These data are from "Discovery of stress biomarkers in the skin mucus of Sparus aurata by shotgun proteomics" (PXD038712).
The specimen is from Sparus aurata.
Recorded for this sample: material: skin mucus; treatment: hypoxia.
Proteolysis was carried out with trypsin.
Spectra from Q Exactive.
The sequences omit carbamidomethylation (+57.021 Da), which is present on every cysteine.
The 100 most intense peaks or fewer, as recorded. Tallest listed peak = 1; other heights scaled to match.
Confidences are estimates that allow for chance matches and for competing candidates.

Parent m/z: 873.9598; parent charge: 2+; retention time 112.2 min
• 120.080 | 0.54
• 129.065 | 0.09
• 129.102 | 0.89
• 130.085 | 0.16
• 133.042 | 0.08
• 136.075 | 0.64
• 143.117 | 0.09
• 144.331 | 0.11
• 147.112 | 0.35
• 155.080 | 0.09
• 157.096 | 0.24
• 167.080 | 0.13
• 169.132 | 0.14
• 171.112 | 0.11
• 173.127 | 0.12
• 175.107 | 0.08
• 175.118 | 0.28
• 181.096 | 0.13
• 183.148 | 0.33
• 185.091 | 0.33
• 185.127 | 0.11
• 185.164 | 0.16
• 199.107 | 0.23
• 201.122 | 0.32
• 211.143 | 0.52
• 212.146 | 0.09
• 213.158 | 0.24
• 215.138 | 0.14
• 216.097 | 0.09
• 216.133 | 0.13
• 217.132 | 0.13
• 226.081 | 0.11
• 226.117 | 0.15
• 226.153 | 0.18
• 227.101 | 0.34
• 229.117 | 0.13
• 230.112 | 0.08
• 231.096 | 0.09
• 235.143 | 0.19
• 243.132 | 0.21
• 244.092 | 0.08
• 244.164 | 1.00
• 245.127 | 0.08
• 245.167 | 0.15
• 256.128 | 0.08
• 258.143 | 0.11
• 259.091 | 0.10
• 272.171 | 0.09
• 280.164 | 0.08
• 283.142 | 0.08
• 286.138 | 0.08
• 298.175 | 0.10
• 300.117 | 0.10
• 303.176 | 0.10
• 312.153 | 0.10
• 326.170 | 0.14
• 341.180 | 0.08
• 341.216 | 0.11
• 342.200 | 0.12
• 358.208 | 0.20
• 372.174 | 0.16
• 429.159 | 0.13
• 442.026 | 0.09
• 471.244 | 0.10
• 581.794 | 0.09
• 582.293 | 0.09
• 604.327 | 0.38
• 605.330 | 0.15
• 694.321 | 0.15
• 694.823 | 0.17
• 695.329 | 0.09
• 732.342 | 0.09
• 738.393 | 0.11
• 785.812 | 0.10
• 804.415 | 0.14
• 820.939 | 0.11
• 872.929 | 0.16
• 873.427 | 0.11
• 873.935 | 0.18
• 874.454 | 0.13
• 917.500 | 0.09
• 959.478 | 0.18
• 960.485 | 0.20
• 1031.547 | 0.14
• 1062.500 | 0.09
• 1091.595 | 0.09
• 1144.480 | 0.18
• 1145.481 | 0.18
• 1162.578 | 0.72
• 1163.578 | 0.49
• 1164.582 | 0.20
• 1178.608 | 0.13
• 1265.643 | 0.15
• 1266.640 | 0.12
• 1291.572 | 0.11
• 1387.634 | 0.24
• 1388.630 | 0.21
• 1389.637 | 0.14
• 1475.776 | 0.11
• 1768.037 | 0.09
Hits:
1) SPSPLSFNLSGSSTLPR - 90%
Chemical formula: C76H123N21O26 | Calculated mass: 1745.8948 Da | Precursor error: +5.9 ppm | Share of listed intensity explained: 14% | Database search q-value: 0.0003 | Measured neutral mass: 1745.905 Da | Order taken from the database: S1-P2, P4-L5, S10-L15
Explained peaks:
* 120.080 = immonium F
* 157.096 = a2
* 167.080 = b2-H2O
* 175.118 = y1
* 185.091 = b2
* 272.171 = y2
* 738.393 = y14²⁺
* 804.415 = y8
* 917.500 = y9
* 1031.547 = y10
* 1178.608 = y11
* 1265.643 = y12
* 1266.640 = y12+i
* 1475.776 = y14